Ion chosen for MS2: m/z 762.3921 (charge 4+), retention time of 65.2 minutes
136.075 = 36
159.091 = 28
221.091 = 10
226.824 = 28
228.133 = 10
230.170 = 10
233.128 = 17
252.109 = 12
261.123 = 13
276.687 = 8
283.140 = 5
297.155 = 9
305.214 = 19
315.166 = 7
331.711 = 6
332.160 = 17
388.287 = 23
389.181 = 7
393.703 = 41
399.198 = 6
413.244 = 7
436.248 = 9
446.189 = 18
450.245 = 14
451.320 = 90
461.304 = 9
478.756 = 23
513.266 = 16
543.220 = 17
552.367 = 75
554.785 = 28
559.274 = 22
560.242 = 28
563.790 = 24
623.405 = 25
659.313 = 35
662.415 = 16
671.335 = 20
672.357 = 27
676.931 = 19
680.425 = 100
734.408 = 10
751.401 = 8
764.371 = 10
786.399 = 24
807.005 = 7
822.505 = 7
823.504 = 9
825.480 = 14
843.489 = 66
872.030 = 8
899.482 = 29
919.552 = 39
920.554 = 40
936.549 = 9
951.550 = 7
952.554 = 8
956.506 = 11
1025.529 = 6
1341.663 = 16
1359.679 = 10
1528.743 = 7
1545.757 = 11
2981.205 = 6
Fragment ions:
451.320: y1 +K[TMTpro]
552.367: y2 +T
276.687: y2++
623.405: y3 +A
680.425: y4 +G
843.489: y5 +Y
751.401: y12++
252.109: b2 +NH
446.189: b4 +GH
559.274: b5 +I
672.357: b6 +I
786.399: b7 +N
393.703: b7++
899.482: b8 +I
450.245: b8++
956.506: b9 +G
478.756: b9++
1359.679: b14
1545.757: b15 +W
662.415: y4-H2O
331.711: y4-H2O++
825.480: y5-H2O
413.244: y5-H2O++
1025.529: b10-H2O
513.266: b10-H2O++
563.790: b11-H2O++
1341.663: b14-H2O
671.335: b14-H2O++
764.371: b15-H2O++
221.091: int. YG
228.133: int. IN
233.128: int. PY-CO
261.123: int. PY
332.160: int. PYA
389.181: int. PYAG
560.242: int. PYAGGN
136.075: immonium Y
159.091: immonium W
305.214: intact tag
First choice: NHGHIINIGSTAGSWPYAGGNVYGATK[TMTpro] [very high, 99%]
Modifications: a TMTpro tag on K27
Calculated mass: 3045.5382 Da
Explained intensity: 72%
Bonds covered: 14 of 26
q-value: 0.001
Observed mass: 3045.539 Da
Order taken from the database: N1-H2, G3-H4, S10-S14, P16-V22

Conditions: Digestion of the proteins employed trypsin. Spectra were acquired on Orbitrap Fusion Lumos.